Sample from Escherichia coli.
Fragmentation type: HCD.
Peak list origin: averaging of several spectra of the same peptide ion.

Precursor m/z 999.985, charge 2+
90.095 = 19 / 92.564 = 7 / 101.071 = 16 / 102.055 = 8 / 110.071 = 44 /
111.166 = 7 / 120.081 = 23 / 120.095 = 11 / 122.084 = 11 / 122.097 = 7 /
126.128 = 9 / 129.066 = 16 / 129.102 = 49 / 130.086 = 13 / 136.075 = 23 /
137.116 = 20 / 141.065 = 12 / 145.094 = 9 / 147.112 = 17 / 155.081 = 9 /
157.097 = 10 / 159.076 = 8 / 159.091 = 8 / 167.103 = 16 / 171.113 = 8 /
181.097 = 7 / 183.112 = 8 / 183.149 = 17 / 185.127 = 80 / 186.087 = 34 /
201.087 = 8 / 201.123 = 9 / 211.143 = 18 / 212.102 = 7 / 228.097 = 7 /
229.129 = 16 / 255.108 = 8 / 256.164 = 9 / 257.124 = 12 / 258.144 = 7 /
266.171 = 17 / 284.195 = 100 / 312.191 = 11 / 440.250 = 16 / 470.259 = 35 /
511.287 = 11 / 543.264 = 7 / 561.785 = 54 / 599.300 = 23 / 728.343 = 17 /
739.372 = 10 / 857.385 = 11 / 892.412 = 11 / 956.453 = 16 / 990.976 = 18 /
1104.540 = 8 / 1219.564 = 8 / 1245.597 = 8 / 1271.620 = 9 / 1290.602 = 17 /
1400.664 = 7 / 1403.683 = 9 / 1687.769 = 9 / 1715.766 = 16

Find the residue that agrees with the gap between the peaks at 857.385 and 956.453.
Difference 99.068, in line with valine (V) (residue mass 99.068).

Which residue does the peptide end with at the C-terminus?
Arginine, written R.

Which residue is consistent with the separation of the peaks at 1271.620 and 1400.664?
A residue mass of 129.043, that of glutamate (E), matches the observed gap of 129.044.

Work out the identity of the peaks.
185.127 = y1, 284.195 = y2, 470.259 = y4, 599.300 = y5, 728.343 = y6, 857.385 = y7, 956.453 = y8, 561.785 = y9++, 129.066 = b2, 186.087 = b3, 257.124 = b4, 1271.620 = b13, 1400.664 = b14, 1715.766 = b17, 101.071 = a2, 229.129 = a4, 1687.769 = a17, 990.976 = parent-H2O++, 141.065 = int AS-H2O, 159.076 = int AS, 102.055 = Imm-E, 120.081 = Imm-F

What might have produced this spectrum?
AGGASSFLADR(+10.01)VEEEGEVR(+10.01)
Confidence in the match: very high